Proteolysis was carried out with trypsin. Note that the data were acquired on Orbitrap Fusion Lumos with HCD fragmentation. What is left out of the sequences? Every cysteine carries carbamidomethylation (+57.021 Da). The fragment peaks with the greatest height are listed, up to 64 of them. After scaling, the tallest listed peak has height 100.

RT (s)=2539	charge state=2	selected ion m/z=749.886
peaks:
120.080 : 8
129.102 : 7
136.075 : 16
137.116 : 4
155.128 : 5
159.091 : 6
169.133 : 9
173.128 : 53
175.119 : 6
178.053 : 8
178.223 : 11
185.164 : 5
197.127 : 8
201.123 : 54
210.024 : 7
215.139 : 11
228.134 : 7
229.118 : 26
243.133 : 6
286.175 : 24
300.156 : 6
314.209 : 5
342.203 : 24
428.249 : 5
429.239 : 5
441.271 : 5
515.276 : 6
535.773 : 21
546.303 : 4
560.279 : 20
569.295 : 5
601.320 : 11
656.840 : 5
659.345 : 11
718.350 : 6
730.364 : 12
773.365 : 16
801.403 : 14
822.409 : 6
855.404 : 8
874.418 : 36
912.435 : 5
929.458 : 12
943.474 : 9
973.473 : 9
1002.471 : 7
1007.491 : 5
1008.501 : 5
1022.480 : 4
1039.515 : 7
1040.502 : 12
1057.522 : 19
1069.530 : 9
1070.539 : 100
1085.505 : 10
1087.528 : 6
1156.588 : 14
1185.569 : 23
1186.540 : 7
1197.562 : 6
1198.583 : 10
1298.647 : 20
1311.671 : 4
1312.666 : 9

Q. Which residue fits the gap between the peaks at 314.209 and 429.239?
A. The gap amounts to 115.030; the matching residue is aspartate (D) at residue mass 115.027.

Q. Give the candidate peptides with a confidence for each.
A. TVLDPVTGDLSDTR(+10.01)
Est. probability: 0.99

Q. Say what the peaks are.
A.
mz,ion
169.133,internal PV-CO
173.128,a2
197.127,internal PV
201.123,b2
229.118,internal LD
286.175,y2
314.209,b3
429.239,b4
535.773,y10++
601.320,y5
773.365,y7
874.418,y8
973.473,y9
1070.539,y10
1185.569,y11
1298.647,y12

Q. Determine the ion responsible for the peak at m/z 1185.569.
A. The m/z 1185.569 peak is y11, meaning the last 11 residues (DPVTGDLSDTR), charge 1+.

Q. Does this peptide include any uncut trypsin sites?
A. No site was missed.